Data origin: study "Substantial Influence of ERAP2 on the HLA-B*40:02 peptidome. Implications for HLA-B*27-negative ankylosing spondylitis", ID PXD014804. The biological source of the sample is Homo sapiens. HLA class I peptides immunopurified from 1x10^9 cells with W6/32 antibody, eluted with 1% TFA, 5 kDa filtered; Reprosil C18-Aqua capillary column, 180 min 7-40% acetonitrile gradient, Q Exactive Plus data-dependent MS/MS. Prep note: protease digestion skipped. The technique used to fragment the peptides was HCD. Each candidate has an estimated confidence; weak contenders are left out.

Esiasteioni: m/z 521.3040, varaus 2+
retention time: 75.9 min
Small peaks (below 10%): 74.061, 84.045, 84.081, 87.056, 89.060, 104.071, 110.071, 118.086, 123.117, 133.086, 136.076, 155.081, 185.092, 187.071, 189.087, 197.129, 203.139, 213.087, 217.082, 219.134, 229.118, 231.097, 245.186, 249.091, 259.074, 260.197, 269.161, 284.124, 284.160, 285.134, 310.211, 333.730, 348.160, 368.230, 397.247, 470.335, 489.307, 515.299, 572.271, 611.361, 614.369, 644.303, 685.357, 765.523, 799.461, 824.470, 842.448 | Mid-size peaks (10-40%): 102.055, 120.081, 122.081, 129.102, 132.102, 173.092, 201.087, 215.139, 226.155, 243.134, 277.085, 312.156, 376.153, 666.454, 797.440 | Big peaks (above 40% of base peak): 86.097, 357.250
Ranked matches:
1. M(+15.99)EVPVLPKI | 0.99
Modified residues: oxidation on M1
Chemical formula: C48H84N10O13S
Precursor error: -0.5 ppm
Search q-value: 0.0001
From protein: Nuclear pore complex protein Nup153 (NUP153, P49790)
Location: 467-475
Organism: Homo sapiens
Order not shown by the fragments: M1-E2, P4-V5
Assignments:
immonium E-H2O: 84.045
immonium K-NH3: 84.081
immonium L/I: 86.097
immonium E: 102.055
y1: 132.102
int. VP: 197.129
b2-CH4SO: 213.087
int. PK: 226.155
int. EV: 229.118
a2: 249.091
b2-H2O: 259.074
y2: 260.197
b2: 277.085
int. PVL: 310.211
b3-CH4SO: 312.156
y6^2+: 333.730
a3: 348.160
y3: 357.250
b3: 376.153
y4: 470.335
parent-CH4SO^2+: 489.307
b5: 572.271
y6: 666.454
b6: 685.357
y7: 765.523